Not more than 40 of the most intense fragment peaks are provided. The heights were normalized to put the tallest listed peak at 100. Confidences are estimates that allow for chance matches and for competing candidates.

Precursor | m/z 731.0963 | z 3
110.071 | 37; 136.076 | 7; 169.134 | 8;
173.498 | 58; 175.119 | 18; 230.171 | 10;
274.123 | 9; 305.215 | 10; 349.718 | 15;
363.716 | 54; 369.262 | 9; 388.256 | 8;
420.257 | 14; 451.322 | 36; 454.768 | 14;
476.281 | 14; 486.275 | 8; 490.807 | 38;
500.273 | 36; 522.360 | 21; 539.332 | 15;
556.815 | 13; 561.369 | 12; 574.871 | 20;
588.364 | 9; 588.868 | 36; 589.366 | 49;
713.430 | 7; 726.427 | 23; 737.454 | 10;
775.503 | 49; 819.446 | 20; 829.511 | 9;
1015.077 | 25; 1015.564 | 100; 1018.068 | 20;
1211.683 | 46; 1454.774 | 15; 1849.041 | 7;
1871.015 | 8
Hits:
1. (+304.21)-K(+304.21)NEPVPVTLAMVER, very high, 99%
Molecular formula: C85[13C]14H169N21[15N]4O27S
Theoretical neutral mass: 2190.2692 Da
Precursor error: -1.0 ppm
Matched intensity: 41%
Cleavages seen: 8 of 13
Protein's organism: Mus musculus
Residues whose order the peaks leave open: N2-E3, P6-V7, L9-A10, M11-E13
Fragment ions: 175.119 y1 +R; 819.446 y7; 1015.564 y9 +PV; 1211.683 y11 +PV; 1454.774 y13 +NE; 369.262 b1(2+) +(+304.21)-K(+304.21); 490.807 b3(2+) +NE; 539.332 b4(2+) +P; 588.868 b5(2+) +V; 737.454 b8(2+) +PVT; 829.511 b10(2+) +LA; 305.215 whole tag; 589.366 b5(2+) iso1

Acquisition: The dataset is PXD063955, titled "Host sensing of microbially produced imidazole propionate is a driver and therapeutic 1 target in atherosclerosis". This sample is of Mus musculus origin. Proteolysis: trypsin. MS instrument: Orbitrap Fusion | fragmentation: HCD.